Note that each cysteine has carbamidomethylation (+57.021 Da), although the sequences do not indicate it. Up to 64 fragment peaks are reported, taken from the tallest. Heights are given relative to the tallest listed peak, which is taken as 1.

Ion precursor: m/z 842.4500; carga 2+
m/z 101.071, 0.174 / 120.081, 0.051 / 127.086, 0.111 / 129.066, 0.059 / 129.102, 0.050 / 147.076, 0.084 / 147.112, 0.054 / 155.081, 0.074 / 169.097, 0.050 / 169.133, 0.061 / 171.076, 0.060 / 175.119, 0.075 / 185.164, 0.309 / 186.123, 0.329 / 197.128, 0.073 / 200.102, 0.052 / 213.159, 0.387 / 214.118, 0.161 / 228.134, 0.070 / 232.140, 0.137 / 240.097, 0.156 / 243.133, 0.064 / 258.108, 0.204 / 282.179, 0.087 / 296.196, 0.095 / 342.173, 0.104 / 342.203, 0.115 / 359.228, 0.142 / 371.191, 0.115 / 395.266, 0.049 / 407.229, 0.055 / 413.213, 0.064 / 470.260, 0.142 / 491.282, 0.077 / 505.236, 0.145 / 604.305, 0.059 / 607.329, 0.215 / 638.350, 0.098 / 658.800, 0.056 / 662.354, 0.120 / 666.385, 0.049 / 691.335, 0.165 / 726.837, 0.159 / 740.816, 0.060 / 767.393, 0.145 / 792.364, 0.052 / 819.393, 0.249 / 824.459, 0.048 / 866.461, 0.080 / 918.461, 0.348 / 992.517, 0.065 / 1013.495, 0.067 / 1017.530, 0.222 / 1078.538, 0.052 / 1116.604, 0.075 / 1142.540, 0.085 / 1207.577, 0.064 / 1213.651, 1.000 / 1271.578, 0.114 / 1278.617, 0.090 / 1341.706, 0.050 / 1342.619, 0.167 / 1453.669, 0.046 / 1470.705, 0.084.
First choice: VLEQPVVVQSVGTDGR isolated at M+1
How sure: good
Explained intensity: 61%
Cleavages seen: 12 of 15
Protein match: Large ribosomal subunit protein mL37 (MRPL37, Q9BZE1)
Taxon: Homo sapiens
Order taken from the database: V1-L2, G12-D14
Assignments: 101.071 is Imm-Q, 169.133 is int(PV-28), 175.119 is y_1, 185.164 is a_2, 197.128 is int(PV), 213.159 is b_2, 228.134 is int(VQ), 232.140 is y_2, 240.097 is int(EQ-18), 243.133 is int(LE), 258.108 is int(EQ), 296.196 is int(PVV), 342.203 is b_3, 371.191 is int(LEQ), 395.266 is int(PVVV), 470.260 is b_4, 505.236 is y_5, 604.305 is y_6, 607.329 is y_12^2, 662.354 is y_13-18^2, 666.385 is b_6, 691.335 is y_7, 819.393 is y_8, 918.461 is y_9, 1017.530 is y_10, 1116.604 is y_11, 1213.651 is y_12, 1341.706 is y_13

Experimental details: Origin (species): Homo sapiens. The digestion used trypsin. Fragmented using HCD.